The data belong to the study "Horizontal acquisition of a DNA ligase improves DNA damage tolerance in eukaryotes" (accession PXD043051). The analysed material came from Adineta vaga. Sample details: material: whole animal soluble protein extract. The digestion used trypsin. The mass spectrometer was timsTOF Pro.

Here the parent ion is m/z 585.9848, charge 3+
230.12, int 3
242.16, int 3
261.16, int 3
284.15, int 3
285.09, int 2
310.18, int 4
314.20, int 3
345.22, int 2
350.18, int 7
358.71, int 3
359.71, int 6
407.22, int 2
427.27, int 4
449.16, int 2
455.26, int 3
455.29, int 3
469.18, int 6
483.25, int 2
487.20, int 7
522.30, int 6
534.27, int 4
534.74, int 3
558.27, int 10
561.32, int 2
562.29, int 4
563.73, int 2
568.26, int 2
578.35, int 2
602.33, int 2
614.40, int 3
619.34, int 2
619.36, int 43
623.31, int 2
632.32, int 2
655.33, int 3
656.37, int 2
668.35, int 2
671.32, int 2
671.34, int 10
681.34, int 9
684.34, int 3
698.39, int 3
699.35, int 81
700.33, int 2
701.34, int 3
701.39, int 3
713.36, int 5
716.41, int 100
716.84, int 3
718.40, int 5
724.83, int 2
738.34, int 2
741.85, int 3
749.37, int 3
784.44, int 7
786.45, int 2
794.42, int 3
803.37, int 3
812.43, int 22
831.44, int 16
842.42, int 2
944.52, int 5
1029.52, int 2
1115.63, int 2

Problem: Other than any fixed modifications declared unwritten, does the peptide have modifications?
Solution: Modifications to report: none.

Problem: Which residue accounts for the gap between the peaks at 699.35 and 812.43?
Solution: A difference of 113.08 is observed; it matches leucine or isoleucine (L/I), residue mass 113.08.

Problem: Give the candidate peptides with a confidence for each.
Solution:
1. HSFDVLIIDPPFLSR - 99%

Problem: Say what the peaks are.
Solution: 716.41 y6, 699.35 b6, 619.36 y5, 812.43 b7, 831.44 y7, 681.34 b6-H2O, 487.20 b4, 350.18 b6²⁺, 784.44 a7, 469.18 b4-H2O, 522.30 y4, 944.52 y8, 310.18 y5²⁺, 261.16 FL internal, 358.71 y6²⁺, 698.39 y6-H2O, 794.42 b7-H2O, 455.29 LIID internal, 407.22 y7-H2O²⁺, 602.33 y5-NH3, 568.26 b5-H2O

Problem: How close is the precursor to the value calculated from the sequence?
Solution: Error -1.7 ppm vs. calculated m/z 585.9858.

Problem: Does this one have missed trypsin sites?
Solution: Missed cleavages: none.

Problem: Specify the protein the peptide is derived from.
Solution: Protein-lysine N-methyltransferase EDS130_LOCUS21422 (EDS130_LOCUS21422, A0A815TGU5, Adineta ricciae), residues 126 to 140; the same sequence is also encoded elsewhere (other genes: 7).